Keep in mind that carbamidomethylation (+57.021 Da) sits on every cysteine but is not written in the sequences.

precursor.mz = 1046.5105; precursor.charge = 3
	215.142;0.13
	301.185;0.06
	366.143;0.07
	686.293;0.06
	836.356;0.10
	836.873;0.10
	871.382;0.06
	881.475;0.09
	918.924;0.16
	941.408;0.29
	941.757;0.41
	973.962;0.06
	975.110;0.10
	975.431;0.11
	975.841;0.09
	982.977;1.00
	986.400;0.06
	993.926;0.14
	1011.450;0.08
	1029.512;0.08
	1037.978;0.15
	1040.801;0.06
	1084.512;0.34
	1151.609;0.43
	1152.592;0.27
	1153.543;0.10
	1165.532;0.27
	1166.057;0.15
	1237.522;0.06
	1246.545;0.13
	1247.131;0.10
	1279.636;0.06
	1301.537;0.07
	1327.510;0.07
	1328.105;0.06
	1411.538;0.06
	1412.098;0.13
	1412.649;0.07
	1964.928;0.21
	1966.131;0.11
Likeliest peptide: TLTPGGHAEHDGQPYCHKPCYGILFGPK
Est. probability: 0.60
Measured neutral mass: 3136.510 Da
Peak annotations:
b2	215.14
y3	301.19
y26+++	975.11
y16++	982.98
parent-NH3+++	1040.80
y10	1151.61
y16	1964.93

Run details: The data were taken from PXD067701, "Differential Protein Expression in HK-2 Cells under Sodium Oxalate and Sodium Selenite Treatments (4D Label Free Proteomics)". Source organism: Homo sapiens. Sample details: strain: HK-2; material: cells; treatment: sodium oxalate. Protein cleavage by trypsin. Acquired on Q Exactive with HCD.